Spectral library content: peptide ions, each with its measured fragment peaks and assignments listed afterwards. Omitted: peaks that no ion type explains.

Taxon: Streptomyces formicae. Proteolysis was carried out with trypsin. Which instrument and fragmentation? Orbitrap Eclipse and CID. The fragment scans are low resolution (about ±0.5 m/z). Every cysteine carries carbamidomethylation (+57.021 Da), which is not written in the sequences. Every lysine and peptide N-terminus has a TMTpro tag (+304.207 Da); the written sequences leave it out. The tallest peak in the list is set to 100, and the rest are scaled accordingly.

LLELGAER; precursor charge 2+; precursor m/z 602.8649
```
[390.3, 11] <a1+>;
[418.3, 46] <b1+>;
[528.3, 22] <y5-NH3+>;
[531.4, 24] <b2+>;
[545.3, 93] <y5+>;
[546.2, 31] <y5+ 13C>;
[593.8, 48] <precursor-H2O++>;
[660.4, 100] <b3+>;
[674.3, 13] <y6+>;
[773.5, 21] <b4+>;
[787.4, 49] <y7+>;
[830.6, 23] <b5+>;
[901.6, 32] <b6+>;
[1030.6, 75] <b7+>
```
How sure: 0.99